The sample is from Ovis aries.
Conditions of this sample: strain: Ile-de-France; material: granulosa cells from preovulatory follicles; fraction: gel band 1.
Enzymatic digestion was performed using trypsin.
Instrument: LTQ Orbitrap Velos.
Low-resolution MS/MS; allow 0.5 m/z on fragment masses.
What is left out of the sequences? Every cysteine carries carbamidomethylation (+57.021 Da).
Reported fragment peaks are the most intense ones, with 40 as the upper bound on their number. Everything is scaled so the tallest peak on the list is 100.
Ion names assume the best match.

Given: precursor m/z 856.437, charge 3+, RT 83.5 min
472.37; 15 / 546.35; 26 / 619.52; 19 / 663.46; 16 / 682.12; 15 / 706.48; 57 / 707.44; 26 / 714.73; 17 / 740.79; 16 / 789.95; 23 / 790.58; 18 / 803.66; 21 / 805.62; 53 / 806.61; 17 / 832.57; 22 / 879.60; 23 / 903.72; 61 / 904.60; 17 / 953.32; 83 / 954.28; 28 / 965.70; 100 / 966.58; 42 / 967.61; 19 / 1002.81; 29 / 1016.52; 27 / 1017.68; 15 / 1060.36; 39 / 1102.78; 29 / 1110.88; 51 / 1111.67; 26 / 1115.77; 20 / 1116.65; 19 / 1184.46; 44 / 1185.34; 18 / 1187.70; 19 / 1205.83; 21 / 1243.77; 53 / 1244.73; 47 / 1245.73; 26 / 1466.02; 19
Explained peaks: 472.37 -> y4; 619.52 -> y5 +F; 706.48 -> y6 +S; 805.62 -> y7 +V; 965.70 -> y8 +C; 1102.78 -> y9 +H; 682.12 -> y11++ +LF; 803.66 -> y13++ +KD; 903.72 -> y15++ +AE; 953.32 -> y16++ +V; 1002.81 -> y17++ +V; 1060.36 -> y18++ +D; 1110.88 -> y19++ +T; 1184.46 -> y20++ +F; 789.95 -> y20+++; 663.46 -> b6; 1205.83 -> b11; 1466.02 -> b13 +LF; 707.44 -> y6 isotope; 806.61 -> y7 isotope; 966.58 -> y8 isotope
Match: SLFTDVVAEKDLFHCVSFSLPR
Reliability: firm
Molecular formula: C117H179N29O34S
Calculated monoisotopic mass: 2566.2890 Da
Cleavages seen: 14 of 21
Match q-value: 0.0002
Neutral mass: 2566.289 Da